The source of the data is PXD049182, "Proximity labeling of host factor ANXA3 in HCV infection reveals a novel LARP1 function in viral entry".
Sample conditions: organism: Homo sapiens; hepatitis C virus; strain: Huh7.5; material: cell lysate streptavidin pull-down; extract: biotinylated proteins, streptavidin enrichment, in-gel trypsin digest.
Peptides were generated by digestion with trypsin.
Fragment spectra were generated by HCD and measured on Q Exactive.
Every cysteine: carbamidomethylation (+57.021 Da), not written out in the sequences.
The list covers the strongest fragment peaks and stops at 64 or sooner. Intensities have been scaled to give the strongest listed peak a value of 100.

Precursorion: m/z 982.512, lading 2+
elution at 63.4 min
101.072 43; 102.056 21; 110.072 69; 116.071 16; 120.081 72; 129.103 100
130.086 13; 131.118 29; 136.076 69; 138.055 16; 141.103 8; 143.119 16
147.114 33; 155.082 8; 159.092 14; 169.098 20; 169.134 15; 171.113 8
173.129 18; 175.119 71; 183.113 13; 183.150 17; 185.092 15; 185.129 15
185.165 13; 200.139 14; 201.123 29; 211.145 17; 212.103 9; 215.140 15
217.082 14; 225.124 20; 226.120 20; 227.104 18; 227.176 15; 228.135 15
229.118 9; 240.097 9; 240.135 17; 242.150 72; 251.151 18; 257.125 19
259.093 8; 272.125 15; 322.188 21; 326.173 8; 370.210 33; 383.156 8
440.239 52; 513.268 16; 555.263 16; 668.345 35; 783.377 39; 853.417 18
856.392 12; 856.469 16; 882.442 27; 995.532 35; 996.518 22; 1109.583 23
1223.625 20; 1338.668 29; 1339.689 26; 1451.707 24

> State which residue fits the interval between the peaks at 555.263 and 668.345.
The gap is 113.082, which matches leucine or isoleucine (L/I), residue mass 113.084.

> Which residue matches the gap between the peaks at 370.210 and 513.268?
The two peaks differ by 143.058; this matches glutamate (E) with methylation, residue mass 143.058.

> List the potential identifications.
LQQE(me)LDDLLVDLDHQR (strong)

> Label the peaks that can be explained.
y1 175.119; y3 440.239; y4 555.263; y5 668.345; y6 783.377; y7 882.442; y8 995.532; y10 1223.625; y11 1338.668; b2 242.150; b3 370.210; b4 513.268; y14-17^2 853.417; b2-17 225.124; immonium Q 101.072; immonium H 110.072

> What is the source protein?
Myosin-9 (MYH9, P35579, Homo sapiens), residues 1418 to 1433.